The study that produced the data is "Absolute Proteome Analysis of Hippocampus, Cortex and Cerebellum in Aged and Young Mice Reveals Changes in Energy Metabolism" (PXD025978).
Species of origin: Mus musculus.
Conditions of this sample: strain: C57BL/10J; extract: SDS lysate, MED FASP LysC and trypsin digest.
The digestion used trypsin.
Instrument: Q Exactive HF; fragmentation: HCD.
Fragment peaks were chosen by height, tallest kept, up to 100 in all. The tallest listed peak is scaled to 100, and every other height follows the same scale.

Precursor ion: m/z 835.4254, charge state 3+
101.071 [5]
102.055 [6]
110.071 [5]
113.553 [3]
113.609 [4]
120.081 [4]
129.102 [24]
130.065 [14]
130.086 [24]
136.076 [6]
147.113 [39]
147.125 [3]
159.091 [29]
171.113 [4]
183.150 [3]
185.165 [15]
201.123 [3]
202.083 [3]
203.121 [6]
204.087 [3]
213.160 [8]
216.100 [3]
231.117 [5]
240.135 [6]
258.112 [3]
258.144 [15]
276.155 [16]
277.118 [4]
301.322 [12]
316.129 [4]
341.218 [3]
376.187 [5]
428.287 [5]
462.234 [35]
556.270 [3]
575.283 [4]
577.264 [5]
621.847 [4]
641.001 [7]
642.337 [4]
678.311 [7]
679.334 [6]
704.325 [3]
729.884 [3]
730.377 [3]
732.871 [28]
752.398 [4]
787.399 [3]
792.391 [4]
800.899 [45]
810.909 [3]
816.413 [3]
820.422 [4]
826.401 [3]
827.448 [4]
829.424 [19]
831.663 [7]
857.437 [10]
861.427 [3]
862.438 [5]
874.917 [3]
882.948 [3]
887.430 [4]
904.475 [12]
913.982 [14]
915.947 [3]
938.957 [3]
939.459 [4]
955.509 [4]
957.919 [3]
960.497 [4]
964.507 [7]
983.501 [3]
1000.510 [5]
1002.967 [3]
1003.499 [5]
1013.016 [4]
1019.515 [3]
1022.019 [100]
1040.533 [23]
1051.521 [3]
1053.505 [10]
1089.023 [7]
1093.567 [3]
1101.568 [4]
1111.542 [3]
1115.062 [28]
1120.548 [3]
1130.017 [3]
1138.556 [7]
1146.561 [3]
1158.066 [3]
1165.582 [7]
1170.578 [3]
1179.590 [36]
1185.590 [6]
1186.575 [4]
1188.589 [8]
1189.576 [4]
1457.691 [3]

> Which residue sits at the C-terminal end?
Lysine, K.

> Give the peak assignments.
1022.019 b18^2, 800.899 b14^2, 147.113 y1, 1179.590 b20^2, 462.234 y3, 159.091 W immonium, 732.871 y12^2, 1115.062 b19^2, 129.102 y1-18, 130.086 y1-17, 1040.533 b9, 829.424 prec-18^3, 276.155 y2, 185.165 a2, 258.144 y2-18, 913.982 b16^2, 904.475 y7, 857.437 b15^2, 213.160 b2, 678.311 y5, 964.507 b17^2, 102.055 E immonium, 101.071 Q immonium, 577.264 y4, 960.497 y16^2, 642.337 b11^2, 1013.016 b18-18^2, 316.129 internal WE, 171.113 internal AV, 955.509 b17-18^2, 792.391 b14-17^2, 1170.578 b20-18^2, 1146.561 y19^2, 1019.515 y8, 341.218 b3, 1120.548 y9

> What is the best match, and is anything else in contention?
IVQEDRAVESRTTDLLTDWEK - 0.99

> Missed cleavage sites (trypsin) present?
The count is 2, after R6 and R11.

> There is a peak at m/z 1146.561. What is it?
The peak at m/z 1146.561 comes from y19^2, that is, the last 19 residues (QEDRAVESRTTDLLTDWEK), charge 2+.

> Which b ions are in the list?
b2, b3, b9, b11, b14, b15, b16, b17, b18, b19 and b20.